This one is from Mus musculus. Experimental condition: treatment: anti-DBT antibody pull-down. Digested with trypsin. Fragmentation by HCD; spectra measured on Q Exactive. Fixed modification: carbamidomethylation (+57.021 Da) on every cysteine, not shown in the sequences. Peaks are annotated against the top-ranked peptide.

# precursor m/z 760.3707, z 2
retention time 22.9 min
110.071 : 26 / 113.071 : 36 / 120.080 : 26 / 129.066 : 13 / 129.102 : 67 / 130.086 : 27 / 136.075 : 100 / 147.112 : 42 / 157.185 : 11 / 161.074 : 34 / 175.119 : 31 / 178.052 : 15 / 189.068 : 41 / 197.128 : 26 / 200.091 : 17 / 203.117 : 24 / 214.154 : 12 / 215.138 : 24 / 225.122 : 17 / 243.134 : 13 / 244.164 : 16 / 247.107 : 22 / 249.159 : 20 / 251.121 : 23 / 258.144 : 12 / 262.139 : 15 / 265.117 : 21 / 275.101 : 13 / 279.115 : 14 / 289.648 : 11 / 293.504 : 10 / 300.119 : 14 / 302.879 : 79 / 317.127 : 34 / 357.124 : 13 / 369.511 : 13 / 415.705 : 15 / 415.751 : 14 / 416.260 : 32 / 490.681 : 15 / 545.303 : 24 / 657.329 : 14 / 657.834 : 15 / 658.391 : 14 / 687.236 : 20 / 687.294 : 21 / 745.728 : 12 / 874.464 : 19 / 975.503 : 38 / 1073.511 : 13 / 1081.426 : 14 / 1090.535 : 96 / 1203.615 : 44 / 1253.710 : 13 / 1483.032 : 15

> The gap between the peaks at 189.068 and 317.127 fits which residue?
Taking the difference yields 128.059, in agreement with glutamine (Q), residue mass 128.059.

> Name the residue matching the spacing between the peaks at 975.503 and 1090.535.
That is a gap of 115.032, so it matches aspartate (D) (residue mass 115.027).

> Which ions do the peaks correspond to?
175.119: y1 +R, 416.260: y3 +IQ, 545.303: y4 +E, 658.391: y5 +L, 874.464: y7 +DT, 975.503: y8 +T, 1090.535: y9 +D, 1203.615: y10 +I, 189.068: b2 +GM, 317.127: b3 +Q, 1073.511: y9-17, 657.834: y11-17^2+, 161.074: a2

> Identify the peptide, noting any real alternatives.
#1 GMQIDTDTLEIQR, 0.99

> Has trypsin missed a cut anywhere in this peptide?
None present.